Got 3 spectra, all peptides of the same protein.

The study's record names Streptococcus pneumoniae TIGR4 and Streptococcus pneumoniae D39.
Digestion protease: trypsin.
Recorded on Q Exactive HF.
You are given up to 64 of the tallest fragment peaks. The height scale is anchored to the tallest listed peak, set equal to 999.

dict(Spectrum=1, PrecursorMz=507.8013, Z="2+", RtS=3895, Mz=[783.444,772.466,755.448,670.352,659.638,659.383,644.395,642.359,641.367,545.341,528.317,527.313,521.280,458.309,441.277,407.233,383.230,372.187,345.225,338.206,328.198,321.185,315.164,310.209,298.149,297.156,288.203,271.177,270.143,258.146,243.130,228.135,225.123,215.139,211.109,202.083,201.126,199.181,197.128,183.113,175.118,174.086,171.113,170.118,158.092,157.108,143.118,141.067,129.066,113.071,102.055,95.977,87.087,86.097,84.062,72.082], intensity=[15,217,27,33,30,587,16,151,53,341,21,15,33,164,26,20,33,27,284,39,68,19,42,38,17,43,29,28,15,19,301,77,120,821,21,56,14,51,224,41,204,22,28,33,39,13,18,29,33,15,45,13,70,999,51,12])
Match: ELINSLGLR
Reliability: 0.99
Fragment ions:
mz,ion
86.097,imm L/I
102.055,a1
143.118,internal-LG-CO
157.108,y1-H2O
158.092,y1-NH3
171.113,internal-LG
174.086,internal-NS-CO
175.118,y1
202.083,internal-NS
215.139,a2
225.123,b2-H2O
228.135,internal-IN
243.130,b2
258.146,internal-SLG
271.177,y2-NH3
288.203,y2
297.156,internal-INS-H2O
315.164,internal-INS
321.185,y6-H2O^2+
328.198,y3-NH3
338.206,b3-H2O
345.225,y3
372.187,internal-NSLG
441.277,y4-NH3
458.309,y4
528.317,y5-NH3
545.341,y5
641.367,y6-H2O
642.359,y6-NH3
659.383,y6
755.448,y7-NH3
772.466,y7

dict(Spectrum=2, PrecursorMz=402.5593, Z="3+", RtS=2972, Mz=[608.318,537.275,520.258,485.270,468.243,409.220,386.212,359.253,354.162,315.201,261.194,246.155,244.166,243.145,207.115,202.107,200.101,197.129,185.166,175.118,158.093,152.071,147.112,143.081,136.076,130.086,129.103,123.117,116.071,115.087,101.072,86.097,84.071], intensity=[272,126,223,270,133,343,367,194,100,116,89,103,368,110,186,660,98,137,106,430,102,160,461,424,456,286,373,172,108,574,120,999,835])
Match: KNEIIAQYAR
Reliability: 0.99
Fragment ions:
mz,ion
86.097,imm L/I
101.072,imm Q
136.076,imm Y
158.093,y1-NH3
175.118,y1
243.145,b2
246.155,y2
409.220,y3
468.243,b4-NH3
485.270,b4
520.258,y4-NH3
537.275,y4
608.318,y5

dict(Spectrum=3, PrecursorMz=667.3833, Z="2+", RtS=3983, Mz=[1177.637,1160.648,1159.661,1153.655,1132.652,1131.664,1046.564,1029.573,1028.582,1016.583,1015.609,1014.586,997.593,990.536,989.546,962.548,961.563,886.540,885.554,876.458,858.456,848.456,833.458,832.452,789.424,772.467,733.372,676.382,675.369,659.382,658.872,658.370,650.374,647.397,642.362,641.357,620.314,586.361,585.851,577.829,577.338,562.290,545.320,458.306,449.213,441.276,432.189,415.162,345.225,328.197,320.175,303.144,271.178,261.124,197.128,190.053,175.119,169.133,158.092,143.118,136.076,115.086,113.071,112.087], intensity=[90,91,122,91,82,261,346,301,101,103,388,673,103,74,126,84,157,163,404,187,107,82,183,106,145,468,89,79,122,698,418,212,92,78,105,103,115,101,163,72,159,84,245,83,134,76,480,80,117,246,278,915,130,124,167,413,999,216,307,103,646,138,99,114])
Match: YRELINSLGLR
Reliability: 0.99
Fragment ions:
mz,ion
112.087,imm R-NH3
136.076,imm Y
158.092,y1-NH3
175.119,y1
271.178,y2-NH3
303.144,b2-NH3
320.175,b2
328.197,y3-NH3
345.225,y3
432.189,b3-NH3
441.276,y4-NH3
449.213,b3
458.306,y4
562.290,b4
577.338,y10-NH3^2+
585.851,y10^2+
642.362,y6-NH3
658.370,prec-H2O^2+
658.872,prec-NH3^2+
659.382,y6
772.467,y7
789.424,b6
858.456,b7-H2O
876.458,b7
885.554,y8
989.546,b8
1014.586,y9
1046.564,b9
1153.655,y10-NH3
1159.661,b10

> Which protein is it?
Small ribosomal subunit protein uS15 (rpsO, Q04JE2, Streptococcus pneumoniae).

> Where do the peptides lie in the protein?
KNEIIAQYAR (8-17), YRELINSLGLR (78-88), ELINSLGLR (80-88).

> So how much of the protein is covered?
They account for 21 of the protein's 89 residues (24%).